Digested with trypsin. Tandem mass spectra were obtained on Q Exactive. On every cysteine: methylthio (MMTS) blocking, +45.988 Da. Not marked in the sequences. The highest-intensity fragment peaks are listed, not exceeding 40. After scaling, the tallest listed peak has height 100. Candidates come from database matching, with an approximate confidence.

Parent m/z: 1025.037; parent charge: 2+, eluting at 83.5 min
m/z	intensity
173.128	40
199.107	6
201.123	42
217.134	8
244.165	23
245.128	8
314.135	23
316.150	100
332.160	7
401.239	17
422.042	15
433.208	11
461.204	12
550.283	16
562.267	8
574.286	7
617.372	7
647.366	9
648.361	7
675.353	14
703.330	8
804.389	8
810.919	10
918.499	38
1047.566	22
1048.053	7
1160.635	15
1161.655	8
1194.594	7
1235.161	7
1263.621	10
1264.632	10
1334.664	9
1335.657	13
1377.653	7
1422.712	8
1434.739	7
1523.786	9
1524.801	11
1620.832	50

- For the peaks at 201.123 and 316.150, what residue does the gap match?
  The distance between the peaks is 115.027, which fits the residue mass of aspartate (D), 115.027.

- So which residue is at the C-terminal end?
  K (lysine).

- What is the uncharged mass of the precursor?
  M = (m/z − 1.00728) × 2 = 2048.059 Da.

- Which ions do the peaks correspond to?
  244.165 [y(2)], 617.372 [y(5)], 918.499 [y(8)], 1047.566 [y(9)], 1160.635 [y(10)], 1422.712 [y(12)], 1523.786 [y(13)], 1620.832 [y(14)], 810.919 [y(14)^2], 201.123 [b(2)], 316.150 [b(3)], 173.128 [a(2)], 199.107 [internal-PT], 217.134 [internal-PF-CO], 245.128 [internal-PF], 314.135 [internal-PTD], 461.204 [internal-PTDF], 562.267 [internal-PFGPY], 574.286 [internal-PTDFI], 675.353 [internal-PFGPYL], 703.330 [internal-PTDFIE], 1524.801 [y(13) isotope]

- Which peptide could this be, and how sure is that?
  SIDIPTDFIEPFGPYLPK (confidence 99%)